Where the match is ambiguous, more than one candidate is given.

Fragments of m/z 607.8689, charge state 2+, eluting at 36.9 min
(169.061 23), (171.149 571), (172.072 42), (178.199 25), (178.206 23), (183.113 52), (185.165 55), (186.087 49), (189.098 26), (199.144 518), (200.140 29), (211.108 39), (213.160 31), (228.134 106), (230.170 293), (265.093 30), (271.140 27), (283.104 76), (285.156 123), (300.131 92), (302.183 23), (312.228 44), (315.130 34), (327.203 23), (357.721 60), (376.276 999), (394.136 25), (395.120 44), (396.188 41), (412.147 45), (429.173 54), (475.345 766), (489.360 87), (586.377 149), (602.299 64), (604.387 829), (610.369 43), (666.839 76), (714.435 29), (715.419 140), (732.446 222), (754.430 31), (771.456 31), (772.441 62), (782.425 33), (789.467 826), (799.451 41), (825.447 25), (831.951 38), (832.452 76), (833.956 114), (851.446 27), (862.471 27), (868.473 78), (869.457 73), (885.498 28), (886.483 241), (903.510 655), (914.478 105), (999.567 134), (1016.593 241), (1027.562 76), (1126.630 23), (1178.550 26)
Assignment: VVINGQEVK[+229.1629]
Confidence: very strong
Formula: C51[13C]4H96N13[15N]O16
Theoretical neutral mass: 1213.7233 Da
Intensity explained: 83%
Bonds covered: 7 of 8
Neutral mass: 1213.723 Da
Assignments:
ion	m/z
y1	376.276
y2	475.345
y3	604.387
y4	732.446
y5	789.467
y6	903.510
y7	1016.593
b2	199.144
b3	312.228
y3-H2O	586.377
y4-H2O	714.435
y4-NH3	715.419
y4-H2O++	357.721
y5-H2O	771.456
y5-NH3	772.441
y6-H2O	885.498
y6-NH3	886.483
y7-NH3	999.567
a2	171.149
internal NG	172.072
internal VI-CO	185.165
internal GQ	186.087
internal IN-CO	200.140
internal VI	213.160
internal IN	228.134
internal ING	285.156
internal NGQ	300.131
internal GQE	315.130
internal VIN	327.203
internal NGQE	429.173
cleaved tag	230.170

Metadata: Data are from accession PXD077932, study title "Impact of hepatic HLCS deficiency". The origin of the sample is Mus musculus. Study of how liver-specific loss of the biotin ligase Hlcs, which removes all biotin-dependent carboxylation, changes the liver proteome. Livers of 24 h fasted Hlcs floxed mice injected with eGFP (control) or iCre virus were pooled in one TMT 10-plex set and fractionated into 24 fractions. Conditions of this sample: run type: fraction series; material: liver; genotype: Hlcs floxed; time: 24 h fasted; tmt mix: eGFP-injected control and iCre-injected Hlcs liver knockout; fraction: 20. The sample was digested using trypsin. Setup: Orbitrap Fusion Lumos, HCD.